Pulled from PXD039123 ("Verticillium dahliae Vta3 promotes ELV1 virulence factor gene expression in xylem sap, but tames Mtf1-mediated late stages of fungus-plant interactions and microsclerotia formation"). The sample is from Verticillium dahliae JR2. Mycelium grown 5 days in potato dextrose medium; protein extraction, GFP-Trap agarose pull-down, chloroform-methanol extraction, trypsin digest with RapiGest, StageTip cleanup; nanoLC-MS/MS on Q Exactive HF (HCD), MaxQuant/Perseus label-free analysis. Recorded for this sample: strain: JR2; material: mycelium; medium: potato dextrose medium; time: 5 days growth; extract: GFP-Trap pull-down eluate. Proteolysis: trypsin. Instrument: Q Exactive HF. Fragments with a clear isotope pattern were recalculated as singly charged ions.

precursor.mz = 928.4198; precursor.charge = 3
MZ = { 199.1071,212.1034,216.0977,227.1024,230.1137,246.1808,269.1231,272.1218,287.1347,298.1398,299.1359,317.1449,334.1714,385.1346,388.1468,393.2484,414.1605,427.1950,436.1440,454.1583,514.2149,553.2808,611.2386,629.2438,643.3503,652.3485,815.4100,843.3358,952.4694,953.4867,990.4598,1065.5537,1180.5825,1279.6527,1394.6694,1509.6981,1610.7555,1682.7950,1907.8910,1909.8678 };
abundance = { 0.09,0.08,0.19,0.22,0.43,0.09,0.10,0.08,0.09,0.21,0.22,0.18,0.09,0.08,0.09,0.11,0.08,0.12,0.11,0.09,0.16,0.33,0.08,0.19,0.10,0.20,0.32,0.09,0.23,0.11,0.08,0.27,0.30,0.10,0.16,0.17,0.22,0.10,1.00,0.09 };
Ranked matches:
1) SAASQGDTSAPEATDDVDLHYVC(cam)FVK | high
Modified residues: carbamidomethylation on C23 | Elemental formula: C118H179N31O45S | Precursor error: -0.6 ppm | Intensity explained: 83%
Annotation: 199.11: int. PE-CO; 212.10: b3-H2O; 216.10: int. SQ; 227.10: int. PE; 230.11: b3; 246.18: y2; 269.12: int. ASQ-H2O; 287.13: int. ASQ; 298.14: int. APE; 299.14: b4-H2O; 317.14: b4; 388.15: int. SQGD; 393.25: y3; 427.20: b5-H2O; 514.21: int. PEATD; 553.28: y4; 629.24: int. PEATDD; 652.35: y5; 815.41: y6; 952.47: y7; 1065.55: y8; 1180.58: y9; 1279.65: y10; 1394.67: y11; 1509.70: y12; 1610.76: y13; 1907.89: y16